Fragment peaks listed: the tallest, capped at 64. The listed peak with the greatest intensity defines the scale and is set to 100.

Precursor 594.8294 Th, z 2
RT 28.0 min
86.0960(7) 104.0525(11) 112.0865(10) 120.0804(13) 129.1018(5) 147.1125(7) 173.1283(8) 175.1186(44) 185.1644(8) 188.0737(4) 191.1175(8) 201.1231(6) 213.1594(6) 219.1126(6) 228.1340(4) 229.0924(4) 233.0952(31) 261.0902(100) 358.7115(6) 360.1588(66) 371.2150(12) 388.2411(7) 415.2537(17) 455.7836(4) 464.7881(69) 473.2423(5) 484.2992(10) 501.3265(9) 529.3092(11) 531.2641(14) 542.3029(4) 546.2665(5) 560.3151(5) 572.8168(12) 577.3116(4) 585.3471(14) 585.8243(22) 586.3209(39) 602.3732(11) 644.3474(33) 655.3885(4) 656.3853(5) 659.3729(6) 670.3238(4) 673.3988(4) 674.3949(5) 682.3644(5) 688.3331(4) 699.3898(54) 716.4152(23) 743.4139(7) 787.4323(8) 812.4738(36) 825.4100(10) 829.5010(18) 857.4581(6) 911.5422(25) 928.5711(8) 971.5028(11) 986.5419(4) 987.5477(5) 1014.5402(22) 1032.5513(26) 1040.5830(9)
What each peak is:
immonium L/I 86.10
immonium M 104.05
immonium R-NH3 112.09
y1 175.12
int. VI-CO 185.16
int. VI 213.16
int. IN 228.13
a2 233.10
b2 261.09
y6++ 358.71
b3 360.16
y3-NH3 371.22
y3 388.24
y7++ 415.25
y8-H2O++ 455.78
y8++ 464.79
b4 473.24
y4-NH3 484.30
y4 501.33
y9++ 529.31
y5-NH3 585.35
parent-H2O++ 585.82
parent-NH3++ 586.32
y5 602.37
b6-H2O 670.32
b6 688.33
y6-NH3 699.39
y6 716.42
y7-NH3 812.47
y7 829.50
y8-NH3 911.54
y8 928.57
a9 986.54
b9 1014.54
y9-NH3 1040.58
First choice: MEVINTIGRR (prob. 0.99)
Mods: none
Theoretical neutral mass: 1187.6445 Da
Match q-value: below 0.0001
From protein: Small ribosomal subunit protein uS9 (rpsI, A0A1P8JMN2)
Position in protein: 1-10
Organism: Prevotella intermedia
Measured neutral mass: 1187.644 Da

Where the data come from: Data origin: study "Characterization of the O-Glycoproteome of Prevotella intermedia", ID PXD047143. Sample organism: Prevotella intermedia ATCC 25611 = DSM 20706. Recorded for this sample: strain: ATCC 25611. Proteins were cut into peptides with trypsin. The experiment used Orbitrap Fusion Lumos as its mass spectrometer.